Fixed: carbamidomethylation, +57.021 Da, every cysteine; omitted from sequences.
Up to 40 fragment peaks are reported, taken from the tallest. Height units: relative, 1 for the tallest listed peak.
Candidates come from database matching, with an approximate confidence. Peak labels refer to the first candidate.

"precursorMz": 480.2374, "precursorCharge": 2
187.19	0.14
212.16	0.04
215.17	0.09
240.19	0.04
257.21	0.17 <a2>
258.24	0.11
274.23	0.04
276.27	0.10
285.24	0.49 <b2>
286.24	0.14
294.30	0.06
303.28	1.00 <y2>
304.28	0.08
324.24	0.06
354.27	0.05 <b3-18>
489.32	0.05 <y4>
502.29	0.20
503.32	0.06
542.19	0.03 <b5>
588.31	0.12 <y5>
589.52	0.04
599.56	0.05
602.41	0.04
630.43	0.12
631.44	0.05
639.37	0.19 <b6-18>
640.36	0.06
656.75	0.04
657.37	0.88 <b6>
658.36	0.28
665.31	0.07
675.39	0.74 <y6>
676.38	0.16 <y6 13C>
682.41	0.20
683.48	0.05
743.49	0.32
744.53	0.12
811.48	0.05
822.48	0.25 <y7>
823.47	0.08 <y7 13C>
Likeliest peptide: HFSVADQR
Certainty: 0.99
Mods: none
Monoisotopic mass: 958.4621 Da
Precursor mass error: -1.9 ppm
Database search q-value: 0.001
Taxon: Bdellovibrio bacteriovorus
Neutral mass: 958.460 Da

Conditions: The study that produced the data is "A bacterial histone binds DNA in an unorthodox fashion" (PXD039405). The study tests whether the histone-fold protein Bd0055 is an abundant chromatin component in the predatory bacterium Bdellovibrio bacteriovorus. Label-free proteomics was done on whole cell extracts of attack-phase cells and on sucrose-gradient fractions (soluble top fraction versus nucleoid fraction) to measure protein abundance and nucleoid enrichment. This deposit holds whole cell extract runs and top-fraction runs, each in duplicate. Sample details: organism: Bdellovibrio bacteriovorus; material: cells; extract: sucrose gradient top fraction (soluble cytosolic proteins); method: LTQ Orbitrap Velos, CID, 120 min stepped gradient. The sample was digested using trypsin. MS2 fragmentation method: CID. The fragment scans are low resolution (about ±0.5 m/z).